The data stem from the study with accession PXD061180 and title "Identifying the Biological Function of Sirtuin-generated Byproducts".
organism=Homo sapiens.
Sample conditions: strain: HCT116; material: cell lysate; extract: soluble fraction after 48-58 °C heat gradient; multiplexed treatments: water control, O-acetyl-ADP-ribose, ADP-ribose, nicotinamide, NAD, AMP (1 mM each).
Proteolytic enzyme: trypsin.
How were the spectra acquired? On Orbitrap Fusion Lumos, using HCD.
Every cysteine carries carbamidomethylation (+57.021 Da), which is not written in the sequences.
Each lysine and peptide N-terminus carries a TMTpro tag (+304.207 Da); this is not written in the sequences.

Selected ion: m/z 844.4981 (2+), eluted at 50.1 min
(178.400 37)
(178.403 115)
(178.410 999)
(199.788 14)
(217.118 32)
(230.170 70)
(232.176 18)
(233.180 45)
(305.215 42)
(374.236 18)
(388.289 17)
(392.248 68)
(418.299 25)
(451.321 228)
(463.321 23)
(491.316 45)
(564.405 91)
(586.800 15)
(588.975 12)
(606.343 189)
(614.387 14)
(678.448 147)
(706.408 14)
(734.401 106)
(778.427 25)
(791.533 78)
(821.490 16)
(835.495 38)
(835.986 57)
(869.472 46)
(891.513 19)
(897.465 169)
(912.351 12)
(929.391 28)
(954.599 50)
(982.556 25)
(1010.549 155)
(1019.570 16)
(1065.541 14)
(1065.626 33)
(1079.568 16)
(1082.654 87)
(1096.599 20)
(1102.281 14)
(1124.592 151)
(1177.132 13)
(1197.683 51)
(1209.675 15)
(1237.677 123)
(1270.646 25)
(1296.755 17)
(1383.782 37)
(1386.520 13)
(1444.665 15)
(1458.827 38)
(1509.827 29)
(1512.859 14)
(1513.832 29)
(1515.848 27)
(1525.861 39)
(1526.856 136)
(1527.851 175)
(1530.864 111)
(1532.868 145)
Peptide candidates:
* SVDQYLNIK (99%)
Mods: only the fixed ones
Molecular formula: C64[13C]14H128N14[15N]4O22
Theoretical neutral mass: 1686.9802 Da
Precursor error: +0.9 ppm
Intensity explained: 46%
Protein's organism: Homo sapiens
Ion assignments:
mz,ion
305.215,intact tag
392.248,b(1)
451.321,y(1)
463.321,a(2)
491.316,b(2)
564.405,y(2)
606.343,b(3)
678.448,y(3)
706.408,a(4)
734.401,b(4)
791.533,y(4)
835.495,parent-H2O²⁺
835.986,parent-NH3²⁺
869.472,a(5)
897.465,b(5)
954.599,y(5)
982.556,a(6)
1010.549,b(6)
1065.626,y(6)-NH3
1082.654,y(6)
1096.599,a(7)
1124.592,b(7)
1197.683,y(7)
1209.675,a(8)
1237.677,b(8)
1296.755,y(8)